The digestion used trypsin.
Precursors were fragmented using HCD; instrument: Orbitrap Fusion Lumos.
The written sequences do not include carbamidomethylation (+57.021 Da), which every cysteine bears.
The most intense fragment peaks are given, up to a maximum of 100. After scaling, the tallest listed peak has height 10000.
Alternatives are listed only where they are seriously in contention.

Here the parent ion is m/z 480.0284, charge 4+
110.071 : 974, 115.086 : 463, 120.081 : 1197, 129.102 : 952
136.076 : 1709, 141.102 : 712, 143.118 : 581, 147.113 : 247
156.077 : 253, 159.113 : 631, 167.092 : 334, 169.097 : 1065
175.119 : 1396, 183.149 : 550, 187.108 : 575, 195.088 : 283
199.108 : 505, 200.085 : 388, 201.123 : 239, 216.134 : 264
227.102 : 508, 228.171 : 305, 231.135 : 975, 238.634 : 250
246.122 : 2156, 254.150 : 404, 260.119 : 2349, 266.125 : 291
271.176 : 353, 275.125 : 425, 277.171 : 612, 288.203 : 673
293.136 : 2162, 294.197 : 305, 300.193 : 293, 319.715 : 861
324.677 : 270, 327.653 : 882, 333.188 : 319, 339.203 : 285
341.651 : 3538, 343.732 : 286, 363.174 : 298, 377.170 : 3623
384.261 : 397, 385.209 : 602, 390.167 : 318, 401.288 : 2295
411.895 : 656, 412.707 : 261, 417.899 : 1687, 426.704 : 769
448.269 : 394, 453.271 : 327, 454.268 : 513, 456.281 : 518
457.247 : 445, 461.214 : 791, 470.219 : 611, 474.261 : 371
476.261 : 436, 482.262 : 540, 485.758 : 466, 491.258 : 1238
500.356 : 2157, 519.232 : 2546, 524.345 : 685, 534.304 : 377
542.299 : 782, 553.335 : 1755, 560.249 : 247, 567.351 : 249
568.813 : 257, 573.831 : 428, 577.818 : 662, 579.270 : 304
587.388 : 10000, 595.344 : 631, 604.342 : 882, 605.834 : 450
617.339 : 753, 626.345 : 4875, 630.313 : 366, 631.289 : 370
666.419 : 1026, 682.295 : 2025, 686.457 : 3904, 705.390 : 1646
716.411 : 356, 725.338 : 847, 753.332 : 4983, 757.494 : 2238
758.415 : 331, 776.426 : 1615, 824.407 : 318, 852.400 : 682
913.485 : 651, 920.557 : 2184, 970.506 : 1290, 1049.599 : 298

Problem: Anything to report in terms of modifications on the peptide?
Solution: Modifications to report: none.

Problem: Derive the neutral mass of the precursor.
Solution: Using (m/z − 1.00728) × 4, the mass is 1916.084 Da.

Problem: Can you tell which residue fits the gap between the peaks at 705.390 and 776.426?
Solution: Difference 71.036, in line with alanine (A) (residue mass 71.037).

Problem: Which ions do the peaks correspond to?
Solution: 175.12 (y1 +R); 333.19 (y3 +AS); 491.26 (y5 +GT); 604.34 (y6 +L); 705.39 (y7 +T); 776.43 (y8 +A); 913.49 (y9 +H); 457.25 (y9 2+); 970.51 (y10 +G); 485.76 (y10 2+); 542.30 (y11 2+ +I); 577.82 (y12 2+ +A); 626.35 (y13 2+ +P); 417.90 (y13 3+); 228.17 (b2 +VK); 456.28 (b4 +VE); 553.34 (b5 +P); 277.17 (b5 2+); 666.42 (b6 +I); 758.42 (y8-H2O); 568.81 (y12-H2O 2+); 617.34 (y13-H2O 2+); 266.13 (int. GHA); 339.20 (int. PAIG); 454.27 (int. KVEP); 476.26 (int. PAIGH); 110.07 (immonium H)

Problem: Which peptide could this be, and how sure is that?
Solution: VKVEPIPAIGHATLGTASR
Chance of being right: 99%

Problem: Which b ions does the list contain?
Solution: b2, b4, b5 and b6.

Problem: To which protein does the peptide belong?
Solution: Forkhead box protein K2 (FOXK2, Q01167), residues 526 to 544.

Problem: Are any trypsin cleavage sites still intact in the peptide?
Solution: Total missed: 1 (after K2).